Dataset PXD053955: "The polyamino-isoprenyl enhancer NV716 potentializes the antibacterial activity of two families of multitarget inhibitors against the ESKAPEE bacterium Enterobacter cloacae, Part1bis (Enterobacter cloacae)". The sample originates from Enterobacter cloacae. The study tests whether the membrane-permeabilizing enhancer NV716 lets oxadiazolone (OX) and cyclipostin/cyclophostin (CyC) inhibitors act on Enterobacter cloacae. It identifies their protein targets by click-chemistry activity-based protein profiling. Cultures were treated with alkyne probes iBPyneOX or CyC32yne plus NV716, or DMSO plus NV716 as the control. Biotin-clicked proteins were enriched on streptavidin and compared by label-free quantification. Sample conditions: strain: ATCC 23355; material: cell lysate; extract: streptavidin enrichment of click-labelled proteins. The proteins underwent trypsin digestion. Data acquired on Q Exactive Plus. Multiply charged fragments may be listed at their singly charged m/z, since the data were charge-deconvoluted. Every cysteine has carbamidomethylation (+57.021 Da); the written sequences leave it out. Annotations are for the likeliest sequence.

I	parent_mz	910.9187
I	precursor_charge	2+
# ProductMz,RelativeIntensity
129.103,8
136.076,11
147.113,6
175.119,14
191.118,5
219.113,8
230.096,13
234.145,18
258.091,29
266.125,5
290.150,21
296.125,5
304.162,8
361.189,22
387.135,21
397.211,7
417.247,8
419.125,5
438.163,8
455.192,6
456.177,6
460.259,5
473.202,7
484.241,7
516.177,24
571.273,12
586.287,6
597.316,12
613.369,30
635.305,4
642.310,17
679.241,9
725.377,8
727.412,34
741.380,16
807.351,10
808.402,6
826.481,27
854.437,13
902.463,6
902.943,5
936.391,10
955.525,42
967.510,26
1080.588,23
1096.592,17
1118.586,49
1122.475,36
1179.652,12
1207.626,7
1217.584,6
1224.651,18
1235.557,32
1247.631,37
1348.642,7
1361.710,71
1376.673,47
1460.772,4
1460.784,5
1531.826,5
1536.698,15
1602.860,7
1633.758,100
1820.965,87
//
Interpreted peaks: [(147.113, "y1 +K"), (234.145, "y2 +S"), (635.305, "y6"), (807.351, "y8 +GD"), (936.391, "y9 +E"), (1122.475, "y10 +W"), (1235.557, "y11 +I"), (1348.642, "y12 +I"), (473.202, "b5"), (586.287, "b6 +I"), (129.103, "y1-H2O"), (455.192, "b5-H2O"), (456.177, "b5-NH3")]
Putative peptide: GNETAIIWEGDDASQSK
How sure: fairly high, 90%
Runners-up: nothing close
Mods: none; Precursor error: +0.2 ppm; Intensity explained: 13%; Cleavages seen: 8 of 16; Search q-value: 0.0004